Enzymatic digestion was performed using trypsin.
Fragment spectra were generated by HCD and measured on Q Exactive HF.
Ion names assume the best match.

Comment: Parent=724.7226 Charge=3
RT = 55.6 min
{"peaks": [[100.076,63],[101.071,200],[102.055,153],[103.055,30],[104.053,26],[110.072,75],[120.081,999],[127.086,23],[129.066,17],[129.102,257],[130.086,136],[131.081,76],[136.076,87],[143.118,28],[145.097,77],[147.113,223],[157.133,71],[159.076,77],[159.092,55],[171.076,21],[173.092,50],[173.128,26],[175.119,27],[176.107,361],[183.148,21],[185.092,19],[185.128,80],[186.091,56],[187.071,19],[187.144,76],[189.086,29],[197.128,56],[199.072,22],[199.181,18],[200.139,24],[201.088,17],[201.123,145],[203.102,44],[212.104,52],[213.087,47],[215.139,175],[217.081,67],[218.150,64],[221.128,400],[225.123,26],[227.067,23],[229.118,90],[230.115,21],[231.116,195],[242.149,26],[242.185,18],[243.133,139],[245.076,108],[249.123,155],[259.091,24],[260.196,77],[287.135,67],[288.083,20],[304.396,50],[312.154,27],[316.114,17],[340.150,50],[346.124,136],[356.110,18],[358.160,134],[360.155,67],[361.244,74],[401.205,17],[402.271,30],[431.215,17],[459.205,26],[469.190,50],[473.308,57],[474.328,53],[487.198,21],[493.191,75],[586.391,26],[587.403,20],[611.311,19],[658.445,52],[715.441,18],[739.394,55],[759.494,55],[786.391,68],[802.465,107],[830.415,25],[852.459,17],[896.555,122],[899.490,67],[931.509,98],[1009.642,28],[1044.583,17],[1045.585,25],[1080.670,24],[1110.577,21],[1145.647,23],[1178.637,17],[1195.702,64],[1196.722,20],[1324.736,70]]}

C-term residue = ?
K = lysine.

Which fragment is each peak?
147.11 (y(1)), 260.20 (y(2)), 361.24 (y(3)), 474.33 (y(4)), 658.45 (y(6)), 759.49 (y(7)), 896.56 (y(8)), 1009.64 (y(9)), 1080.67 (y(10)), 1195.70 (y(11)), 1324.74 (y(12)), 249.12 (b(2)), 493.19 (b(4)), 129.10 (y(1)-H2O), 130.09 (y(1)-NH3), 242.19 (y(2)-H2O), 360.16 (b(3)-H2O), 221.13 (a(2)), 316.11 (int. EDA), 340.15 (int. EDI-H2O), 346.12 (int. TED), 358.16 (int. EDI), 459.21 (int. TEDI), 102.06 (imm. E), 110.07 (imm. H), 120.08 (imm. F)

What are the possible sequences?
FTEDIELEDAIHTAILTLK 99%

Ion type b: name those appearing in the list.
b2 and b4.

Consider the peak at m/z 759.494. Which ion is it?
The peak at m/z 759.494 comes from y(7), that is, the last 7 residues (TAILTLK), charge 1+.